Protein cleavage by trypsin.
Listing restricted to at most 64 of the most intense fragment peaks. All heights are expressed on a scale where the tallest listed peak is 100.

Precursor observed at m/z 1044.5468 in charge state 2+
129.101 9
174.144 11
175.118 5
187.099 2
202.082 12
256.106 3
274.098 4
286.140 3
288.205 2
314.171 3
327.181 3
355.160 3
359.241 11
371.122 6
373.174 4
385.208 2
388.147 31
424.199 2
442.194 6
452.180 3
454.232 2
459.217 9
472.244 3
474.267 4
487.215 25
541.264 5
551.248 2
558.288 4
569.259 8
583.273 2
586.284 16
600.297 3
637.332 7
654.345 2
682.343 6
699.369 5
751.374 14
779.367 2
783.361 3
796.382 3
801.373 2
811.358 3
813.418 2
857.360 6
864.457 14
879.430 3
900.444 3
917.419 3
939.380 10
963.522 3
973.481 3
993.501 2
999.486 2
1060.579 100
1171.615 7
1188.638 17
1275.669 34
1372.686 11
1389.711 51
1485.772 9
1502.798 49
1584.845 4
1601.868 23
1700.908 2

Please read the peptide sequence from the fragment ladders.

The precursor at m/z 1044.5468 with charge 2+ has a neutral mass of 2087.079 Da.

y ions in order from the C-terminus, measured from water plus a proton (19.018):
y1 175.118: +156.100 = R
y2 288.205: +113.087 = L/I
y3 359.241: +71.036 = A
y4 474.267: +115.026 = D
y5 637.332: +163.065 = Y
y6 751.374: +114.042 = N
y7 864.457: +113.083 = L/I
y8 963.522: +99.065 = V
y9 1060.579: +97.057 = P
y10 1188.638: +128.059 = Q
y11 1275.669: +87.031 = S
y12 1389.711: +114.042 = N
y13 1502.798: +113.087 = L/I
y14 1601.868: +99.070 = V
Delta mass, final y ion to intact peptide (MH+): 486.22 = an unread stretch

b ions, from the N-terminus, starting at a proton (1.007):
b2 202.082: +201.075 = a gap, perhaps N + S
b? 388.147: +186.065 = a gap, perhaps W, or A + D, or E + G
b? 487.215: +99.068 = V
b? 586.284: +99.069 = V
b? 699.369: +113.085 = L/I
b? 813.418: +114.049 = N
b? 900.444: +87.026 = S

Putting the steps together: (201.075 Da)(186.065 Da)VVLNSQPVLNYDALR. This is not a full sequence. Each L may be isoleucine.

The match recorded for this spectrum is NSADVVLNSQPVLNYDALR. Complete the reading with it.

The gap of 201.075 is NS, calculated 201.075.
The gap of 186.065 is AD, calculated 186.064.
Peptide mass: 2087.065 Da (calculated).

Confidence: 90%
Annotated peaks: y_1 = 175.12, b_2 = 202.08, ADV internal = 286.14, y_2 = 288.21, DVV internal = 314.17, y_3 = 359.24, b_4-NH3 = 371.12, SADV internal = 373.17, ADVV internal = 385.21, b_4 = 388.15, a_5 = 459.22, y_4 = 474.27, b_5 = 487.22, a_6 = 558.29, b_6-NH3 = 569.26, b_6 = 586.28, y_5 = 637.33, b_7-NH3 = 682.34, b_7 = 699.37, y_6 = 751.37, b_8-NH3 = 796.38, b_8 = 813.42, y_7 = 864.46, b_9 = 900.44, y_8 = 963.52, y_9 = 1060.58, y_10-NH3 = 1171.62, y_10 = 1188.64, y_11 = 1275.67, y_12-NH3 = 1372.69, y_12 = 1389.71, y_13-NH3 = 1485.77, y_13 = 1502.80, y_14-NH3 = 1584.85, y_14 = 1601.87